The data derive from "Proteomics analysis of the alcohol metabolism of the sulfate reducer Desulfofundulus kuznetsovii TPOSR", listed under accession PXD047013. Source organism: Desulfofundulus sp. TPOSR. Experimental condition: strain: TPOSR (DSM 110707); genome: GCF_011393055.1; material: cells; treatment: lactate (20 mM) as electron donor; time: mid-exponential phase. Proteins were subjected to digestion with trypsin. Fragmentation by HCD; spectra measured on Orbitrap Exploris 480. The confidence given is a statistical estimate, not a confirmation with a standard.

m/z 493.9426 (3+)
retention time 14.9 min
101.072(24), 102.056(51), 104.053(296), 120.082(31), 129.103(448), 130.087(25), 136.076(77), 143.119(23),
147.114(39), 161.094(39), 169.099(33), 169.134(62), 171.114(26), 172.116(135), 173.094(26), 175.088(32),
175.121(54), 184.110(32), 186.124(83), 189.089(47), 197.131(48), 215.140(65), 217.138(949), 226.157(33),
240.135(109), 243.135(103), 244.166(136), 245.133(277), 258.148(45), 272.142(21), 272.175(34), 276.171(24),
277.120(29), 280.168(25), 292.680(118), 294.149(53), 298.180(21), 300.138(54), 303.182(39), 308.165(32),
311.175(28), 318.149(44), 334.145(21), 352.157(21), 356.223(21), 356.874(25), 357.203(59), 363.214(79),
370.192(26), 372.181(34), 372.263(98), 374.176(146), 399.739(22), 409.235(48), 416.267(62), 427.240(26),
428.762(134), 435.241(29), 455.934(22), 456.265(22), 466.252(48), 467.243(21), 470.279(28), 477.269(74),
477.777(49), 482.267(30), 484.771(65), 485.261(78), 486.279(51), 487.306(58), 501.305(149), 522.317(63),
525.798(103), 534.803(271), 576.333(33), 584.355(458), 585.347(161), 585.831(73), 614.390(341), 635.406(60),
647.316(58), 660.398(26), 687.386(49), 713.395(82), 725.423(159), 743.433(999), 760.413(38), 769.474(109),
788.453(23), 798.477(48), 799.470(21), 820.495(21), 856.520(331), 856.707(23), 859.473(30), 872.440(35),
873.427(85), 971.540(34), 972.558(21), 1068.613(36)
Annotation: 175.12: y_1; 303.18: y_3; 416.27: y_4; 487.31: y_5; 584.36: y_6; 292.68: y_6^2+; 769.47: y_8; 971.54: y_9; 486.28: y_9^2+; 1068.61: y_10; 534.80: y_10^2+; 311.18: b_3; 470.28: y_5-NH3; 576.33: y_11-H2O^2+; 294.15: b_3-NH3; 184.11: a_2
Peptide: NPVTPW[Oxidation]GKPALGAR, probability 0.90
Formula: C67H106N20O18; Calculated monoisotopic mass: 1478.7994 Da; Explained intensity: 16%; Bonds covered: 9 of 13; Precursor neutral mass: 1478.806 Da; Residues whose order the peaks leave open: N1-V3, G7-K8, G12-A13